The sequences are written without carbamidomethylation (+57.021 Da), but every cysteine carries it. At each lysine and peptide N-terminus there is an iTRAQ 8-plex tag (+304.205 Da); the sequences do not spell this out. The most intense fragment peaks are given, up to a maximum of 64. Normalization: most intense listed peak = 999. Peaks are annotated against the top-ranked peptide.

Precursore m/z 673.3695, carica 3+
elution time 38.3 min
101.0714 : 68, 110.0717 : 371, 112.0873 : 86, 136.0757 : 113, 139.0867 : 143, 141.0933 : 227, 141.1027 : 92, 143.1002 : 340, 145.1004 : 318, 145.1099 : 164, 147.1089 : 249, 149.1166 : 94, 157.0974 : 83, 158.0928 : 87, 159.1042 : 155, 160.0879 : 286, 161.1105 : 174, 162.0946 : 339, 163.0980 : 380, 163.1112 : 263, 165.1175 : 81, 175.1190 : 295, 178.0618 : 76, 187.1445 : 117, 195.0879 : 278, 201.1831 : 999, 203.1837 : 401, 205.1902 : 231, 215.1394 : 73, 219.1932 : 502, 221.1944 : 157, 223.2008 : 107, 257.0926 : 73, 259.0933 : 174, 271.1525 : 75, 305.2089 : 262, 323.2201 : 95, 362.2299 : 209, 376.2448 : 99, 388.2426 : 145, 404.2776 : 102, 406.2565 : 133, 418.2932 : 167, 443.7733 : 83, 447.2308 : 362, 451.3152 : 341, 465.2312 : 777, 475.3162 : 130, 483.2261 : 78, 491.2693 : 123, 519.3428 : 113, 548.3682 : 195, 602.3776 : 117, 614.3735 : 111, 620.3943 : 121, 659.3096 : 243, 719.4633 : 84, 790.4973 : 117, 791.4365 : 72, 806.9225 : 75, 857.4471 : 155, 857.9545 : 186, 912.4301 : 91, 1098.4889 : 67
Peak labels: 175.1190 (y1); 447.2308 (y4); 659.3096 (y6); 465.2312 (y9^2); 806.9225 (y16^2); 406.2565 (b1); 519.3428 (b2); 620.3943 (b3); 719.4633 (b4); 790.4973 (b5); 158.0928 (y1-NH3); 912.4301 (y9-NH3); 1098.4889 (y11-NH3); 602.3776 (b3-H2O); 271.1525 (int(GGR)); 112.0873 (Imm-R-NH3)
Sequence: TITVALADGGRPDNTGR
Certainty: 0.99
PTMs: only the fixed ones | Elemental formula: C77[13C]7H144N27[15N]O29 | Monoisotopic mass: 2017.0859 Da | Error: +0.4 ppm | Backbone bonds with an ion: 9 of 16 | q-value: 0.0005 | Source protein: Alanine--tRNA ligase, cytoplasmic (AARS1, P49588) | Protein positions: 304-320 | Organism: Homo sapiens | Order not shown by the fragments: L6-D8, G9-R11, P12-D13, N14-G16

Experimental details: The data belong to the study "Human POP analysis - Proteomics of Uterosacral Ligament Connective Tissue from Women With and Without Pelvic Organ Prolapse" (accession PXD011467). Sample: Homo sapiens. The sample: material: uterosacral ligament connective tissue. Cleavage enzyme: trypsin. The spectra were recorded on Q Exactive.